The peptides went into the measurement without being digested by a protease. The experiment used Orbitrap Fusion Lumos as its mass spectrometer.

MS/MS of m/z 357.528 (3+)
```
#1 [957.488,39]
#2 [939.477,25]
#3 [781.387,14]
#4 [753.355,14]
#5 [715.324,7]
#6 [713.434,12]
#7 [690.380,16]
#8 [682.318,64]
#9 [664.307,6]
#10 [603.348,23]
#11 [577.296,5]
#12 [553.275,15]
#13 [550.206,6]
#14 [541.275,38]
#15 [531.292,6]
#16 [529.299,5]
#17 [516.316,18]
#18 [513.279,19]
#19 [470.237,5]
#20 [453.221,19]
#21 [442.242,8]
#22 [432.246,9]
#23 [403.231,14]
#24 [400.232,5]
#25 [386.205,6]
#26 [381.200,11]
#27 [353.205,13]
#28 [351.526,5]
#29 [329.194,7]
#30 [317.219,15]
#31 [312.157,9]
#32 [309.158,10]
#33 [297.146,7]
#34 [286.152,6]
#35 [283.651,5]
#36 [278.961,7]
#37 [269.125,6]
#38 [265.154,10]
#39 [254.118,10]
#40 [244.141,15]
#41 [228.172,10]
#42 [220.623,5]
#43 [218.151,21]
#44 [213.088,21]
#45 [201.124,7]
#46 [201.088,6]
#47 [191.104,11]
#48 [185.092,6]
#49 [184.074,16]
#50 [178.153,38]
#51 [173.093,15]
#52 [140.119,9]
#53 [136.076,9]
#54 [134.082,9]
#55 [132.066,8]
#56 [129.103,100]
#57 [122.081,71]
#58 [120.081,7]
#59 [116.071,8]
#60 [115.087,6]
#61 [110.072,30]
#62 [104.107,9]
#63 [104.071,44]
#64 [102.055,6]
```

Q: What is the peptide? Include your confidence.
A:
#1 SRHSSIRDL (99%)

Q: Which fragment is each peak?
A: y3 = 403.231; y4 = 516.316; y5 = 603.348; y6 = 690.380; b2 = 244.141; b3 = 381.200; b3++ = 191.104; b8 = 939.477; y3-NH3 = 386.205; a3 = 353.205; precursor-H2O+++ = 351.526; immonium H = 110.072

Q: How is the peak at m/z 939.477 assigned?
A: The ion b8 gives the peak at m/z 939.477; it corresponds to the first 8 residues (SRHSSIRD), charge 1+.

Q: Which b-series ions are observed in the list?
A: b2, b3 and b8.